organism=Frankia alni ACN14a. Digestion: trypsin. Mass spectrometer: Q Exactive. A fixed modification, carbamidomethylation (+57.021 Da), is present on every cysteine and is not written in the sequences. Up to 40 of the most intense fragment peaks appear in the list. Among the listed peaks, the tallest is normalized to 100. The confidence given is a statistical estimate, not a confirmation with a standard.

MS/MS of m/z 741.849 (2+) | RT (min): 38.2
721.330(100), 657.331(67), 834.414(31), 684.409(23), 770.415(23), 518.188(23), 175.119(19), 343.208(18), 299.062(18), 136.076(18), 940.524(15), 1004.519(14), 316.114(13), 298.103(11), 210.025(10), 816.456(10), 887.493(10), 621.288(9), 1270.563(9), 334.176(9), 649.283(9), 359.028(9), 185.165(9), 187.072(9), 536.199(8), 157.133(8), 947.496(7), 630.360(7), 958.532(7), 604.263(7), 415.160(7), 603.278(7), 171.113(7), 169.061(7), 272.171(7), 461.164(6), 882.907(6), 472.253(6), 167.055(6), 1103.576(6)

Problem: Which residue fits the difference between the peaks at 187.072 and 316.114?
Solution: Difference 129.042, in line with glutamate (E) (residue mass 129.043).

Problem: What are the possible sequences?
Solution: EGEYGIIPGSM[Oxidation]GTR (confidence 0.99)

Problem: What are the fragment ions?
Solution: 136.08 [immonium Y]; 169.06 [b2-H2O]; 171.11 [int GI]; 175.12 [y1]; 187.07 [b2]; 298.10 [b3-H2O]; 316.11 [b3]; 334.18 [int YGI]; 461.16 [b4-H2O]; 518.19 [b5-H2O]; 536.20 [b5]; 621.29 [a6]; 649.28 [b6]; 657.33 [y7-CH4SO]; 721.33 [y7]; 770.42 [y8-CH4SO]; 834.41 [y8]; 940.52 [y10-CH4SO]; 947.50 [y9]; 1004.52 [y10]